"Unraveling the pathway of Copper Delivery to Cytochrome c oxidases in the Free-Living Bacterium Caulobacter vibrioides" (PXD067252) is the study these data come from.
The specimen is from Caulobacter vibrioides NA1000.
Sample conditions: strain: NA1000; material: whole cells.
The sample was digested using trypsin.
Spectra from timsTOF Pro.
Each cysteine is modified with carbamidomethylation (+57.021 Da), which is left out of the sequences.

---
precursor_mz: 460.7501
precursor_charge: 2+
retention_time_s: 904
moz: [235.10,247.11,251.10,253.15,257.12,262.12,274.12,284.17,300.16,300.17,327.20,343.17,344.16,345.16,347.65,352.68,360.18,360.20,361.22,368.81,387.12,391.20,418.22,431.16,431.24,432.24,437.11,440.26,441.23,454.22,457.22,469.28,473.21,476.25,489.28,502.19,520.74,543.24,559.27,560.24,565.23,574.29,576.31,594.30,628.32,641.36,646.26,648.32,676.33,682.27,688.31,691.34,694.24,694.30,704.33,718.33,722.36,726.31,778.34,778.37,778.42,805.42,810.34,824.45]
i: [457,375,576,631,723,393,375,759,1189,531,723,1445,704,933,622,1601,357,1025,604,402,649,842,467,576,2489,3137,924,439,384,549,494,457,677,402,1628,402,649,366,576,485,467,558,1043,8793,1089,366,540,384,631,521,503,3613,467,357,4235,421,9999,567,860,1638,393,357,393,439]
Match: VVQYAQGR (98%)
Mods: none
Chemical formula: C40H65N13O12
Monoisotopic mass: 919.4876 Da
Error: -2.1 ppm
Matched intensity: 37%
Bond coverage: 4 of 7
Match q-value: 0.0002
Organism: Caulobacter vibrioides
Peaks accounted for: 360.20 y3 +QGR | 431.24 y4 +A | 594.30 y5 +Y | 722.36 y6 +Q | 327.20 b3 +VVQ | 343.17 y3-17 | 257.12 int(AQG) | 391.20 int(VQY)